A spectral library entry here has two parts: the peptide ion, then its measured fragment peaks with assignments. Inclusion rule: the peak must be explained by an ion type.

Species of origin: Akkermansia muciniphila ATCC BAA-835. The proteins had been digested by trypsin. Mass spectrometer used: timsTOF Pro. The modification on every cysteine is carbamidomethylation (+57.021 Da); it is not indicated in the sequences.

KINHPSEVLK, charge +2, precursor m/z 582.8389
<pre>
mz 260.197 intens 20 <y2>
mz 338.223 intens 10 <b3-H2O>
mz 413.200 intens 16 <int PSEV>
mz 453.242 intens 27 <b8²⁺>
mz 465.293 intens 22 <a4>
mz 476.261 intens 10 <b4-NH3>
mz 493.287 intens 65 <b4>
mz 510.287 intens 12 <y9-NH3²⁺>
mz 518.796 intens 13 <y9²⁺>
mz 672.393 intens 94 <y6>
mz 806.417 intens 48 <b7>
mz 809.451 intens 21 <y7>
mz 877.487 intens 33 <a8>
mz 905.484 intens 57 <b8>
mz 923.497 intens 88 <y8>
mz 990.569 intens 19 <a9>
mz 1018.567 intens 33 <b9>
mz 1036.575 intens 13 <y9>
mz 1164.672 intens 1000 <prec>
</pre>
How sure: almost certain, 99%